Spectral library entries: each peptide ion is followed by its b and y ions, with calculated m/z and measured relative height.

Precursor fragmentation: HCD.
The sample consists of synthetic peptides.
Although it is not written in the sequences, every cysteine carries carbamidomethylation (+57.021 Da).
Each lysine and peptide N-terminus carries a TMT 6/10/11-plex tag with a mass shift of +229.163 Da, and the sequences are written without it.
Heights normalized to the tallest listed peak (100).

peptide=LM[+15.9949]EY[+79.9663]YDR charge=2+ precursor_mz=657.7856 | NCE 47
175.119,100 <y1> | 343.254,27 <b1> | 290.146,9 <y2> | 696.239,8 <y4> |
453.209,6 <y3> | 619.332,5 <b3> | 490.290,3 <b2> | 825.281,3 <y5>

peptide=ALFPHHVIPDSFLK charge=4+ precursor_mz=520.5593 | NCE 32
376.276,100 <y1> | 572.845,77 <b8(2+)> | 489.360,68 <y2> | 466.769,39 <b6(2+)> |
722.401,13 <b11(2+)> | 678.885,11 <b10(2+)> | 795.471,10 <b5> | 245.184,9 <y2(2+)> |
636.428,5 <y3> | 561.360,4 <b3> | 795.935,4 <b12(2+)> | 398.239,3 <b5(2+)> |
468.274,3 <y6(2+)> | 318.718,2 <y3(2+)> | 574.350,2 <y8(2+)> | 1031.599,2 <b7> |
1144.683,2 <b8> | 414.291,1 <b2> | 481.936,1 <b11(3+)> | 932.530,1 <b6>

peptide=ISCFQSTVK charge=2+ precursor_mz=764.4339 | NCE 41
376.276,100 <y1> | 343.254,64 <b1> | 663.424,45 <y4> | 590.317,42 <b3> |
865.444,35 <b5> | 430.286,32 <b2> | 475.344,31 <y2> | 1185.614,29 <y8> |
576.392,27 <y3> | 737.385,24 <b4> | 952.476,22 <b6> | 1053.524,17 <b7> |
938.551,15 <y6> | 791.482,14 <y5> | 1152.592,10 <b8> | 1098.582,6 <y7>

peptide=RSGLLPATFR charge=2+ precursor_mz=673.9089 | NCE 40
175.119,100 <y1> | 961.547,42 <y9> | 643.409,27 <b4> | 427.276,22 <b6(2+)> |
756.493,21 <b5> | 591.325,17 <y5> | 513.319,15 <b8(2+)> | 462.795,14 <b7(2+)> |
874.515,14 <y8> | 322.187,10 <y2> | 378.750,9 <b5(2+)> | 924.583,9 <b7> |
1025.630,9 <b8> | 586.853,8 <b9(2+)> | 704.409,5 <y6>

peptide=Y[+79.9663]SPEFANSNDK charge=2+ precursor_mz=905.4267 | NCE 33
376.276,100 <y1> | 473.200,39 <b1> | 560.232,37 <b2> | 786.327,20 <b4> |
877.458,15 <y6> | 1250.621,14 <y9> | 806.421,13 <y5> | 1434.578,13 <b10> |
491.303,12 <y2> | 692.378,12 <y4> | 933.396,12 <b5> | 1024.526,11 <y7> |
1337.653,9 <y10> | 605.346,8 <y3> | 1004.433,7 <b6> | 1118.476,5 <b7> |
625.814,2 <y9(2+)> | 669.330,1 <y10(2+)>

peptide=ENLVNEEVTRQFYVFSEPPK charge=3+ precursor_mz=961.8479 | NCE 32
570.381,100 <y3> | 1157.581,33 <b17(2+)> | 376.276,25 <y1> | 473.328,17 <y2> |
926.476,17 <b13(2+)> | 933.524,17 <y6> | 976.010,17 <b14(2+)> | 285.694,8 <y3(2+)> |
359.213,8 <b1> | 586.340,8 <b3> | 685.408,8 <b4> | 707.380,8 <b10(2+)> |
786.456,8 <y5> | 1049.544,8 <b15(2+)> | 1093.060,8 <b16(2+)> | 1149.602,8 <y17(2+)>